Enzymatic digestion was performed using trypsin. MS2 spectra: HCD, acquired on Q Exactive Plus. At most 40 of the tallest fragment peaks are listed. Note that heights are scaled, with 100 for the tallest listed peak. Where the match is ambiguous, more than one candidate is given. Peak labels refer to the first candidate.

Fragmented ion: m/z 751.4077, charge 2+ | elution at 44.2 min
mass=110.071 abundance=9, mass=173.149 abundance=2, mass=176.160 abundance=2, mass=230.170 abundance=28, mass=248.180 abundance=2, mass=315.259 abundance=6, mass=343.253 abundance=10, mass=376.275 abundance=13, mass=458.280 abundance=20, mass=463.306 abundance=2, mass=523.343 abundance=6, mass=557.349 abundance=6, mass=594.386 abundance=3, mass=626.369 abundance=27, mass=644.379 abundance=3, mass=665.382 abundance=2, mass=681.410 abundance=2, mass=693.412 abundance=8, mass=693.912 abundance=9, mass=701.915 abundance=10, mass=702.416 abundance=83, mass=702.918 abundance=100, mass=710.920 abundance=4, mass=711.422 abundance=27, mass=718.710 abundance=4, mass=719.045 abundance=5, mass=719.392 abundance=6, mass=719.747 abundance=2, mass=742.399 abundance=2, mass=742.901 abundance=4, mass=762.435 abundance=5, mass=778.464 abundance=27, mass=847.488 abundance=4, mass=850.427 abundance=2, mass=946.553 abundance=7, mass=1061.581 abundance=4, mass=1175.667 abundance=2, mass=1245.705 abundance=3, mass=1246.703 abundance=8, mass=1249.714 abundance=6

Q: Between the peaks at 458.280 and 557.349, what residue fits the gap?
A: The gap is 99.069, which matches valine (V), residue mass 99.068.

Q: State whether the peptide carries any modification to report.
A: Yes, modified as follows: a TMT 6/10/11-plex tag on the N-terminus, phosphorylation on S4 and a TMT 6/10/11-plex tag on K9.

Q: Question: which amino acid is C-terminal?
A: K, that is, lysine.

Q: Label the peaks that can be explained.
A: y(1) 376.28; y(2) 523.34; y(3) 594.39; y(4) 681.41; y(5) 778.46; b(1) 343.25; b(2) 458.28; b(3) 557.35; y(6)-H3PO4 847.49; y(7)-H3PO4 946.55; y(8)-H3PO4 1061.58; b(4)-H3PO4 626.37; a(1) 315.26; precursor-H3PO4++ 702.42; precursor-H2O++ 742.40; tag ion 230.17; precursor-H3PO4++ isotope 702.92

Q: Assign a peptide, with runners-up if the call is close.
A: [TMT6plex]-IDVS[Phospho]PSAFK[TMT6plex] (confidence 99%)

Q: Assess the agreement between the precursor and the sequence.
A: Theoretical m/z = 751.4070, thus error = +0.9 ppm.